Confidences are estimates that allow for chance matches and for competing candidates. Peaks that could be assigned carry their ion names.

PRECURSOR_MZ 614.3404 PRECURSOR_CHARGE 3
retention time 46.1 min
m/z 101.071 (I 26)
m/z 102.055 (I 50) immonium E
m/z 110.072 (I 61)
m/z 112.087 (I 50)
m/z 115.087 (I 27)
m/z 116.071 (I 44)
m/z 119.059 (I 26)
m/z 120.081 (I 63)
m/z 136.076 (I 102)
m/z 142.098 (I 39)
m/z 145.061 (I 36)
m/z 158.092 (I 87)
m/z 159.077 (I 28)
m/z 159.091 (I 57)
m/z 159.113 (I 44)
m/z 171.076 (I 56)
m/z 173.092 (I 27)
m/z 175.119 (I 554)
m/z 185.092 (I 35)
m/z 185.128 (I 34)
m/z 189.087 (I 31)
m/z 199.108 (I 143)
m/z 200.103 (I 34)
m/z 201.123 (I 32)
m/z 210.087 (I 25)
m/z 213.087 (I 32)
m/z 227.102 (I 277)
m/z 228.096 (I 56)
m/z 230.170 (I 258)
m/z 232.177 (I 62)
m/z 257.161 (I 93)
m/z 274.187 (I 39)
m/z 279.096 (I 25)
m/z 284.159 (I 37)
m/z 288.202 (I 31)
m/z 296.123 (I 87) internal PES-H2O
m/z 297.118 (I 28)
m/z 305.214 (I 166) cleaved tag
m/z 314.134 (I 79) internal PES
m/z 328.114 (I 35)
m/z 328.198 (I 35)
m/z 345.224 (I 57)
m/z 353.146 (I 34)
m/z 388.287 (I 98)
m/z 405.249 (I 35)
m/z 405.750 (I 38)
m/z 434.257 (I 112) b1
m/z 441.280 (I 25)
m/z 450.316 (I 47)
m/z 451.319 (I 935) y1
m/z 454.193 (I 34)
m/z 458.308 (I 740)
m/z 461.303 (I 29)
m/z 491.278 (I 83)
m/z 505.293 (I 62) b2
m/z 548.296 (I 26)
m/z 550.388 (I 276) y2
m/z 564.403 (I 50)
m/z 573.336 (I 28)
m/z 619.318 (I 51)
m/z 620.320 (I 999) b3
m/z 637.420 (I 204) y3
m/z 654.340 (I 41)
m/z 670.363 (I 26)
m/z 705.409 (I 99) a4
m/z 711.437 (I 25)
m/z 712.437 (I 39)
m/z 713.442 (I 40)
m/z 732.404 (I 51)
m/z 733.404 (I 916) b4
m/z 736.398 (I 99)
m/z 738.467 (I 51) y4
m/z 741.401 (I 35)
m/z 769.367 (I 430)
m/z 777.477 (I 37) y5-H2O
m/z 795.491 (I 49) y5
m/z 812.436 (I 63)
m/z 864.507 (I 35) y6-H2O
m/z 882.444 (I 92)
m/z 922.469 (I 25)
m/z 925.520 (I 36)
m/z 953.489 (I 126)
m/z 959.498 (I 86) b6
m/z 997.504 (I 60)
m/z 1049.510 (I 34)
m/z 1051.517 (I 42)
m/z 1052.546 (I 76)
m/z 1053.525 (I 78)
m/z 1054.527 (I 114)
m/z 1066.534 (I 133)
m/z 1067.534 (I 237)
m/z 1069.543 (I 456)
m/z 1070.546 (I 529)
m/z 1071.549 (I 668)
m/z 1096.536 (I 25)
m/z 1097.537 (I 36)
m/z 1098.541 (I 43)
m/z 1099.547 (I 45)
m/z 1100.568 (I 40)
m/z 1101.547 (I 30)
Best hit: (+304.21)-EADLPESGTSVK(+304.21)
Assignment confidence: very high, 99%
Modifications: a TMTpro tag on the N-terminus and a TMTpro tag on K12; Molecular formula: C67[13C]14H135N15[15N]4O28; Monoisotopic mass: 1840.0075 Da; Matched intensity: 35%; Bonds covered: 10 of 11
Looks chimeric with: (+304.21)-GEYDLAVR [z=2] - y1 175.119, y2 274.187, y3 345.224, y4 458.308, b2 491.278, y5 573.336, b3 654.340, y6 736.398, b4 769.367, b6 953.489

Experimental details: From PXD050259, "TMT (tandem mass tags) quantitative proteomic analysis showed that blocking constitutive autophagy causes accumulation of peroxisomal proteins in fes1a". Derived from Arabidopsis thaliana. Sample conditions: material: seedlings; medium: MS solid medium. The digesting enzyme was trypsin. MS2 spectra: HCD, acquired on Q Exactive HF.